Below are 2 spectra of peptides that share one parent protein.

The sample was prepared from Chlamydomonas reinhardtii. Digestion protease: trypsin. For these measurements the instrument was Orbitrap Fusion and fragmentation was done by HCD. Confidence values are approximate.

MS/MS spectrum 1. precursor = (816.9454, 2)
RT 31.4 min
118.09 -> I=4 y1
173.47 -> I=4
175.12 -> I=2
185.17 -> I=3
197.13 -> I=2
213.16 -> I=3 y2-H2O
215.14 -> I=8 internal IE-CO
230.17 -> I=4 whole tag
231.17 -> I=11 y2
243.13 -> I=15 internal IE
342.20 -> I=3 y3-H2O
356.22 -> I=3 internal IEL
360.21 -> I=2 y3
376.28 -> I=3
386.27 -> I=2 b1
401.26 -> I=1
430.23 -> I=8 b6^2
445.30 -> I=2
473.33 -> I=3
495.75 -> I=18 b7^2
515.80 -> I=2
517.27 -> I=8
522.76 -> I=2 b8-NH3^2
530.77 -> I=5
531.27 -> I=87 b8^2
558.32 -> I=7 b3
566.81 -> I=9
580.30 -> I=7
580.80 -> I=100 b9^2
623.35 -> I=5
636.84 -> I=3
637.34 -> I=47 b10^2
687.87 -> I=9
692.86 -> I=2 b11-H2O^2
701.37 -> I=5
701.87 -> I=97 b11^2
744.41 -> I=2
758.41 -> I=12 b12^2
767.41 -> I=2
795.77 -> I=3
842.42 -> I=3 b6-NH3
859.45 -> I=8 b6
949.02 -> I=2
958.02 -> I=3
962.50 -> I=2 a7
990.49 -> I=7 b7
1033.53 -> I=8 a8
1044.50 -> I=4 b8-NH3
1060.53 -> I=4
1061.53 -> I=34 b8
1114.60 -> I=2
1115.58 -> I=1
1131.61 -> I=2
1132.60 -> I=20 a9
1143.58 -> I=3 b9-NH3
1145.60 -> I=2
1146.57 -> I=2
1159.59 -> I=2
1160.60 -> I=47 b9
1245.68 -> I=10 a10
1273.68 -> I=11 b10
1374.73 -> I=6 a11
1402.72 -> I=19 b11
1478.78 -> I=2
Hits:
1. (+229.16)-RGDATEMAVIELV [confident]

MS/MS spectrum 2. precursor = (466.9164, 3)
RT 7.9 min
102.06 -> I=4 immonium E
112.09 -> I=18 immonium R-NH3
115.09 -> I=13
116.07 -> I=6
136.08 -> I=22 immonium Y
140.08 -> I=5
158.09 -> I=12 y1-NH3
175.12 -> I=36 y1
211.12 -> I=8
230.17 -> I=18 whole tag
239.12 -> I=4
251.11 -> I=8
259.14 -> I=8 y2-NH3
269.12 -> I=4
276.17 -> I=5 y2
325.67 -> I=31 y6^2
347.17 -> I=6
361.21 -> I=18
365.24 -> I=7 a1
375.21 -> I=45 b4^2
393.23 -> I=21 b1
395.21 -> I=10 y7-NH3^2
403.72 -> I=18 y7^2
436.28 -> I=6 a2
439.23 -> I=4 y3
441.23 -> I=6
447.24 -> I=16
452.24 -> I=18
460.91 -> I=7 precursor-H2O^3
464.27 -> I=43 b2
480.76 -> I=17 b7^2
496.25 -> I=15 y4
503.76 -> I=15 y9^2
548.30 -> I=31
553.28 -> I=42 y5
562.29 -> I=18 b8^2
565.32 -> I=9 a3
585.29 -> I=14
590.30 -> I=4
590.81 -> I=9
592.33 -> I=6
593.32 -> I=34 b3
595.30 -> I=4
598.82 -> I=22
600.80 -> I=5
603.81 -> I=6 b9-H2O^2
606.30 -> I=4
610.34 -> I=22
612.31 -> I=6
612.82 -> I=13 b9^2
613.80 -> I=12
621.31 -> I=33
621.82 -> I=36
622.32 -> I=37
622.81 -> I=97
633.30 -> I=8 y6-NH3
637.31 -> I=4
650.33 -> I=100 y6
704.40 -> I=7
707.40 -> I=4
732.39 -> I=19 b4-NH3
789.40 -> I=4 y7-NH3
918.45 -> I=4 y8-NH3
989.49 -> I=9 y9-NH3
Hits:
1. (+229.16)-YAERPGGYTR [confident]

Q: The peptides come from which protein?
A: Large ribosomal subunit protein bL17c (CHLRE_02g108850v5, A8I3M4).

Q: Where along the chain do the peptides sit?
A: YAERPGGYTR (143-152), RGDATEMAVIELV (161-173).

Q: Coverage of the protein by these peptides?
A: In residues: 23 of 173, or 13%.